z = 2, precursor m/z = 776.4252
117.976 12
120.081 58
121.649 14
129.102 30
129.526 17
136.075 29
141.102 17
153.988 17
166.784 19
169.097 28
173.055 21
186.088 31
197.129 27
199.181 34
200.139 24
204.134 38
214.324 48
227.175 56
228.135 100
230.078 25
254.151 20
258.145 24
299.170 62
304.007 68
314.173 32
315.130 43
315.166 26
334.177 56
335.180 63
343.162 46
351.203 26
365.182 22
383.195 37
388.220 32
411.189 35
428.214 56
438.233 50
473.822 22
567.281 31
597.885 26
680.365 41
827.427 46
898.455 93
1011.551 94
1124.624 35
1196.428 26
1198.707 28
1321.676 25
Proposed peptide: INAEILAFLESFGK, 99%
Mods: none; Molecular formula: C73H114N16O21; Calculated mass: 1550.8344 Da; Mass error: +0.9 ppm; Share of listed intensity explained: 59%; Bonds covered: 11 of 13; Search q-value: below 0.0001
Annotation: immonium F = 120.08, y(1)-H2O = 129.10, internal NA = 186.09, internal IL-CO = 199.18, a(2) = 200.14, y(2) = 204.13, internal IL = 227.18, b(2) = 228.14, b(3) = 299.17, internal AEI = 314.17, internal NAE = 315.13, y(3)-NH3 = 334.18, y(3) = 351.20, b(4)-NH3 = 411.19, b(4) = 428.21, y(4) = 438.23, y(5) = 567.28, y(6) = 680.37, y(7) = 827.43, y(8) = 898.46, y(9) = 1011.55, y(10) = 1124.62

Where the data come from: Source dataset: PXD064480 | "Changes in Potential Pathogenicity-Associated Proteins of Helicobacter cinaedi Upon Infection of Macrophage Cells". The origin of the sample is Helicobacter cinaedi CCUG 18818 = ATCC BAA-847. Experimental condition: strain: ATCC BAA-847. Enzyme: trypsin. Analysis was carried out on Q Exactive HF.